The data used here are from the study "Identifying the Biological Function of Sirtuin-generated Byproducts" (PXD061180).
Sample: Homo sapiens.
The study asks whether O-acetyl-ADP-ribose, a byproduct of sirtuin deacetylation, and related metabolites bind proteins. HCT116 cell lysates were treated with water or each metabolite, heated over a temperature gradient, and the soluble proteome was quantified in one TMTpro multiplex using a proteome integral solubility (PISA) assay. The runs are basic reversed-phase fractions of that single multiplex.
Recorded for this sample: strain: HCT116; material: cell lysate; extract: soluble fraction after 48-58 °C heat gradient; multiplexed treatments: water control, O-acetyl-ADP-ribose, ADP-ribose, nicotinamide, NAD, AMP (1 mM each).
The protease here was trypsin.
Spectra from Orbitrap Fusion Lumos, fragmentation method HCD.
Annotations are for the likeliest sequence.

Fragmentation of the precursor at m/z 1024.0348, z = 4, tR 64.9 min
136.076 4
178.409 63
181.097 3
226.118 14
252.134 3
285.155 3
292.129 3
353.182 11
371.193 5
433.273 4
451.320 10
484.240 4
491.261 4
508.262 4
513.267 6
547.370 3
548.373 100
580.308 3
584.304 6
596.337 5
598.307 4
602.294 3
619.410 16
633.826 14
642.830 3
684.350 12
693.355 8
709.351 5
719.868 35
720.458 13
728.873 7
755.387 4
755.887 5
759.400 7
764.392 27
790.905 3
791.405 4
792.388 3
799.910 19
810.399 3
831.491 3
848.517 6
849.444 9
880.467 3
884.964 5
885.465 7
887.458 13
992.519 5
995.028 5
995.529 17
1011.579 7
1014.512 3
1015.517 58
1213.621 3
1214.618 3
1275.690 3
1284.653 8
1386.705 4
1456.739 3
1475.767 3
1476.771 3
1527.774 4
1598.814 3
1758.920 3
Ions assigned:
451.320: y1 +K(+304.21)
548.373: y2 +P
619.410: y3 +A
720.458: y4 +T
848.517: y5 +Q
1011.579: y6 +Y
1275.690: y8 +TY
1475.767: y10 +AE
1758.920: y13 +PSV
992.519: y15²⁺ +PQ
433.273: b1 +(+304.21)-Q
596.337: b2 +Y
759.400: b3 +Y
887.458: b4 +Q
1015.517: b5 +Q
1213.621: b7 +PT
1284.653: b8 +A
1456.739: b10 +TA
1527.774: b11 +A
1598.814: b12 +A
831.491: y5-NH3
226.118: QP internal
285.155: AAAA internal
292.129: YQ internal
371.193: PTAT internal
484.240: PSVAE internal
513.267: PTATAA internal
580.308: PQPSVA internal
136.076: Imm-Y
1214.618: b7 M+1
1476.771: y10 M+1
Proposed peptide: (+304.21)-QYYQQPTATAAAVAAAAQPQPSVAETYYQTAPK(+304.21)
Conf.: near certain
Modified residues: a TMTpro tag on the N-terminus and a TMTpro tag on K33 | Chemical formula: C172[13C]14H284N42[15N]4O57 | Share of listed intensity explained: 51% | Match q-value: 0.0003 | Protein match: Zinc finger RNA-binding protein (ZFR, Q96KR1) | Protein positions: 159-191